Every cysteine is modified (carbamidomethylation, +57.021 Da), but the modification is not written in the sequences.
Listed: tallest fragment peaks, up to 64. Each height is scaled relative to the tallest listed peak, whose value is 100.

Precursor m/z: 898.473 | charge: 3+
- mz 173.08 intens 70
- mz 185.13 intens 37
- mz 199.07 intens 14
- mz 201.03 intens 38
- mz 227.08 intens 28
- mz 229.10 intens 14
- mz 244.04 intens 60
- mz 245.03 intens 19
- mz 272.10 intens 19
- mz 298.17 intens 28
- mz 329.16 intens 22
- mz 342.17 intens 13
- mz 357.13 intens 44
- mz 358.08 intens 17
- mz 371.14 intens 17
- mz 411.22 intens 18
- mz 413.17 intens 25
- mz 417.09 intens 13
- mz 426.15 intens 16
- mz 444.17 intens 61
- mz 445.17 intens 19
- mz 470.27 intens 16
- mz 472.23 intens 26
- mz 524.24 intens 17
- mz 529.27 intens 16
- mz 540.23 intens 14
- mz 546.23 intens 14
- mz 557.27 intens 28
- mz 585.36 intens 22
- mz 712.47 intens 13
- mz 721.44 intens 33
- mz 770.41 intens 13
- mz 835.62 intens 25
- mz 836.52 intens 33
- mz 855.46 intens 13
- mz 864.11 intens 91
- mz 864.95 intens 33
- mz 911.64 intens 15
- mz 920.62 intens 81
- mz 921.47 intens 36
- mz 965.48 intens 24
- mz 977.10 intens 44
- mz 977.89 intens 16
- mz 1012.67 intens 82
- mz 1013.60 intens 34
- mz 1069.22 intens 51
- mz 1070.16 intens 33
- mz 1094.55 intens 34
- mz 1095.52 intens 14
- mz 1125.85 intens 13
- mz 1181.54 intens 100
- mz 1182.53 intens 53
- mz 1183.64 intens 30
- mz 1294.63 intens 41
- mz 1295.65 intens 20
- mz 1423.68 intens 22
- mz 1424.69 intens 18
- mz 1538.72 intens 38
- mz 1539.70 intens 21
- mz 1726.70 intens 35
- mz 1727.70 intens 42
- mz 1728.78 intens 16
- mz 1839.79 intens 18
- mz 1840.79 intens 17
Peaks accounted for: 173.08 = a2, 185.13 = y1, 201.03 = b2, 272.10 = y2, 329.16 = b3, 371.14 = y3, 426.15 = b4-H2O, 444.17 = b4, 445.17 = b4 iso1, 472.23 = y4, 529.27 = a5, 540.23 = b5-NH3, 557.27 = b5, 585.36 = y5, 712.47 = y12++, 721.44 = y6, 835.62 = y14++, 836.52 = y7, 864.11 = y15++, 911.64 = y16-H2O++, 920.62 = y16++, 965.48 = y8, 977.10 = y17++, 1012.67 = y18++, 1069.22 = y19++, 1094.55 = y9, 1095.52 = y9 iso1, 1125.85 = y20++, 1181.54 = y10, 1182.53 = y10 iso1, 1294.63 = y11, 1295.65 = y11 iso1, 1423.68 = y12, 1424.69 = y12 iso1, 1538.72 = y13, 1539.70 = y13 iso1, 1726.70 = y15, 1727.70 = y15 iso1, 1839.79 = y16, 1840.79 = y16 iso1
Putative IDs:
1. SLQDIIAILGMDELSEEDK[Label:13C(6)15N(2)]LTVSR[Label:13C(6)15N(4)] - very strong, 99%
Modifications: a heavy SILAC label on K19 and a heavy SILAC label on R24
Theoretical neutral mass: 2692.3960 Da
Share of listed intensity explained: 71%
Organism: Homo sapiens
Measured neutral mass: 2692.397 Da

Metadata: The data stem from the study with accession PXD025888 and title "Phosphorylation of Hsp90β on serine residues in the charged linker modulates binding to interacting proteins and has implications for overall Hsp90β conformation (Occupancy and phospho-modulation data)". This one is from Homo sapiens. Which instrument? Orbitrap Fusion. Fragment tolerance: 0.5 m/z.